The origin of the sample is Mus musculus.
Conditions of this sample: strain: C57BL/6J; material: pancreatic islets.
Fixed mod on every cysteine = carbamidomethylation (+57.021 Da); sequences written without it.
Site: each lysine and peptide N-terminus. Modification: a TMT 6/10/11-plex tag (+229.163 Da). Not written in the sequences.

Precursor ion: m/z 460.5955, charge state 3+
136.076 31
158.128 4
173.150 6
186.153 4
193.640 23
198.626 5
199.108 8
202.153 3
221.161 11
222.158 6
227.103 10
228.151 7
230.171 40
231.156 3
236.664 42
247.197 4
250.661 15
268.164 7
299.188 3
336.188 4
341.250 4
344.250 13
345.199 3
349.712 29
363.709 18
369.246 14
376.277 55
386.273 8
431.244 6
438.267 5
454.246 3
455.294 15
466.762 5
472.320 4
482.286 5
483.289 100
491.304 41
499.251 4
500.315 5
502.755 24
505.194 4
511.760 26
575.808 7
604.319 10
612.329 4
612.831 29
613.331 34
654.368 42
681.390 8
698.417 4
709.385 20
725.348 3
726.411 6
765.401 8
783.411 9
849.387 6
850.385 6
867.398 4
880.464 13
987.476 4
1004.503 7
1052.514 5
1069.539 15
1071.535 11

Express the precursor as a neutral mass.
M = (m/z − 1.00728) × 3 = 1378.765 Da.

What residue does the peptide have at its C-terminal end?
K = lysine.

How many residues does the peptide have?
Number of residues: 8.

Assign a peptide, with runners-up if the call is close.
N(+0.98)PGNLYDK 85% / NPGN(+0.98)LYDK 5%

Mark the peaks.
376.277 = y1, 491.304 = y2, 654.368 = y3, 345.199 = b1, 613.331 = b4, 726.411 = b5, 1004.503 = b7, 709.385 = b5-NH3, 987.476 = b7-NH3, 698.417 = a5, 136.076 = immonium Y, 230.171 = intact tag

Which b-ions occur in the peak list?
b1, b4, b5 and b7.

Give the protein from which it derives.
Dolichyl-diphosphooligosaccharide--protein glycosyltransferase subunit STT3B (Stt3b, Q3TDQ1), residues 503 to 510.

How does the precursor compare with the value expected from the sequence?
The deviation from the calculated m/z of 460.5906 is +10.7 ppm.